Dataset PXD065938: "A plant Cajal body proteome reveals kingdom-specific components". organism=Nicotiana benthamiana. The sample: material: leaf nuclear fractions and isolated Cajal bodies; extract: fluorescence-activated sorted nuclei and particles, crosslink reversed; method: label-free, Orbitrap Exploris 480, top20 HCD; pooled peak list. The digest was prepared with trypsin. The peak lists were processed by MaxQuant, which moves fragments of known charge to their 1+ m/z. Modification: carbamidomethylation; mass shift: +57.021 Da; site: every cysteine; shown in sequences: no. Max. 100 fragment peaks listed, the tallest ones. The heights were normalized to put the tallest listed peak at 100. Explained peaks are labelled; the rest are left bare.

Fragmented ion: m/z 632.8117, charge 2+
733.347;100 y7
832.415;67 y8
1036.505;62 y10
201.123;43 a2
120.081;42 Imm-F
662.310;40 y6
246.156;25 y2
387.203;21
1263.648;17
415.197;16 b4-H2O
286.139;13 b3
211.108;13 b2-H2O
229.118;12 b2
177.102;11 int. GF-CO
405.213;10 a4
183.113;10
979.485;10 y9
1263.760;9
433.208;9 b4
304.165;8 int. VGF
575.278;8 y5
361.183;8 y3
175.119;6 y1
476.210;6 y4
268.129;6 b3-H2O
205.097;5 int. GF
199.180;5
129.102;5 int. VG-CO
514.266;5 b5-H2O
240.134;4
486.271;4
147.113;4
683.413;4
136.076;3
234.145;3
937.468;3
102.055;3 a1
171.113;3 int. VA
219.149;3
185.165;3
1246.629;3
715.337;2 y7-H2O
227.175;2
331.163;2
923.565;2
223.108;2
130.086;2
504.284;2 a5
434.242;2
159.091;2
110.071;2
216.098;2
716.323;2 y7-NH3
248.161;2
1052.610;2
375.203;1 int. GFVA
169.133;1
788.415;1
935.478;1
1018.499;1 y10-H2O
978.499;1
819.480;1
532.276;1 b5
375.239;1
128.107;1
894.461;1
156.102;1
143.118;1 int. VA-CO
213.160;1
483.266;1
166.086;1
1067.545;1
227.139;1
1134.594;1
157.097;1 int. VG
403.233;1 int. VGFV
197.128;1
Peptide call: EVGFVASVDDAR
Probability: 0.99
Mods: none
Elemental formula: C54H85N15O20
Theoretical neutral mass: 1263.6095 Da
Error: -0.5 ppm
Share of listed intensity explained: 80%
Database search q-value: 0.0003
Observed mass: 1263.609 Da
Order not shown by the fragments: E1-V2